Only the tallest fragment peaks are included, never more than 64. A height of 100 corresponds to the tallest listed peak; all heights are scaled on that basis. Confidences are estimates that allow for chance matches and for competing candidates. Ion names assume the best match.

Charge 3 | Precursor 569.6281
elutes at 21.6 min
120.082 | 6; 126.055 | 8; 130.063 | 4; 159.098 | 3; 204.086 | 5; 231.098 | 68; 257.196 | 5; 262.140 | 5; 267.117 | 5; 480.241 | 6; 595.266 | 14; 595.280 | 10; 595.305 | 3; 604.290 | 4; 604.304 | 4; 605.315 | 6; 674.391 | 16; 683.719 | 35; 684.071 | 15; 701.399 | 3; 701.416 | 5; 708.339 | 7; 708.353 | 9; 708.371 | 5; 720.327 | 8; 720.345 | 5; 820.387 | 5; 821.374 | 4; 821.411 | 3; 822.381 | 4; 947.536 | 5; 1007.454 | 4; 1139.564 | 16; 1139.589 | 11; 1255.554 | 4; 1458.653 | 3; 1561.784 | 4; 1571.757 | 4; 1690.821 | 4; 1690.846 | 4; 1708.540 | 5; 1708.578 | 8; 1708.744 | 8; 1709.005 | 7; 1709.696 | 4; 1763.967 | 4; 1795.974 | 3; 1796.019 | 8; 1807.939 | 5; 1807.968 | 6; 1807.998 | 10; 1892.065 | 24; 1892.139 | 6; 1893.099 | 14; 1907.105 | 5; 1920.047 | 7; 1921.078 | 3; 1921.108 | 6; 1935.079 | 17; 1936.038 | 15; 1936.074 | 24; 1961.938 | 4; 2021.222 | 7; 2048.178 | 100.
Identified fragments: y5 = 604.30 | y7 = 820.39 | b6 = 701.42 | immonium F = 120.08
Plausible peptides:
#1 LGRNIFWTDSNLDR [0.60]
#2 other [0.40]

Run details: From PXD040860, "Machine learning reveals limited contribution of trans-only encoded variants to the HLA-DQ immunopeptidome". Sample origin: Homo sapiens. HLA-DQ affinity purification with SPVL3 antibody from cell pellets, acid elution, offline C18 RP-HPLC fractionation at pH 2 (2-min fractions), with iRT peptides added; nanoLC C18 gradient, TripleTOF 5600, positive mode IDA with CID. Sample conditions: run type: fraction series; strain: IHW09084; material: HLA-homozygous B lymphoblastoid cells; medium: RPMI with 15% fetal bovine serum and sodium pyruvate; extract: HLA-DQ-bound peptides (SPVL3 antibody affinity eluate); fraction: RP-HPLC fraction 22. A protease was not used on the sample before the peptides were measured. Spectra from TripleTOF 5600.